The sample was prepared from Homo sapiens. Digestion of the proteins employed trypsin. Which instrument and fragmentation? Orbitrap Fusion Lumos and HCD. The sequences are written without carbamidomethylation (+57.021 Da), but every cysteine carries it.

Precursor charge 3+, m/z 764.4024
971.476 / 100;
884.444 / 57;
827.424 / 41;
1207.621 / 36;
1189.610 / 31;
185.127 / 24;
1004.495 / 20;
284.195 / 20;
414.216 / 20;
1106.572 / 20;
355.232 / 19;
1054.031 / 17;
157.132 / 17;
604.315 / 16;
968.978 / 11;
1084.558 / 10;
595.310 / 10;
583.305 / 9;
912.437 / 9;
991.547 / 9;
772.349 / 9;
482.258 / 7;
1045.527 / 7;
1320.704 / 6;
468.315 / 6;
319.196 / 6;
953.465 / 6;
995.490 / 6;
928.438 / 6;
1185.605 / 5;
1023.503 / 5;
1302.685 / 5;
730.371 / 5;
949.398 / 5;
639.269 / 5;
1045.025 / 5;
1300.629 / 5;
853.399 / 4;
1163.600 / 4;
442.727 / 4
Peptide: ALVAIGTHDLDTLSGPFTYTAK (confidence 99%)
PTMs: none
Chemical formula: C104H163N25O33
Theoretical neutral mass: 2290.1845 Da
Backbone bonds with an ion: 14 of 21
Protein match: Phenylalanine--tRNA ligase beta subunit (FARSB, Q9NSD9)
Residues: 155-176
Protein's organism: Homo sapiens
Neutral mass: 2290.185 Da
Fragment annotation:
971.476 / 100 y9;
884.444 / 57 y8;
827.424 / 41 y7;
1207.621 / 36 b12;
1189.610 / 31 b12-18;
185.127 / 24 b2;
1004.495 / 20 y19^2;
284.195 / 20 b3;
414.216 / 20 y7^2;
1106.572 / 20 b11;
355.232 / 19 b4;
1054.031 / 17 y20^2;
157.132 / 17 a2;
604.315 / 16 b12^2;
968.978 / 11 y18^2;
1084.558 / 10 y10;
595.310 / 10 b12-18^2;
583.305 / 9 y5;
912.437 / 9 y17^2;
991.547 / 9 b10;
772.349 / 9 unassigned;
482.258 / 7 y4;
1045.527 / 7 y20-18^2 isotope;
1320.704 / 6 b13;
468.315 / 6 b5;
319.196 / 6 y3;
953.465 / 6 y9-18;
995.490 / 6 y19-18^2;
928.438 / 6 unassigned;
1185.605 / 5 y11;
1023.503 / 5 unassigned;
1302.685 / 5 b13-18;
730.371 / 5 y6;
949.398 / 5 unassigned;
639.269 / 5 unassigned;
1045.025 / 5 y20-18^2;
1300.629 / 5 y12;
853.399 / 4 unassigned;
1163.600 / 4 unassigned;
442.727 / 4 y8^2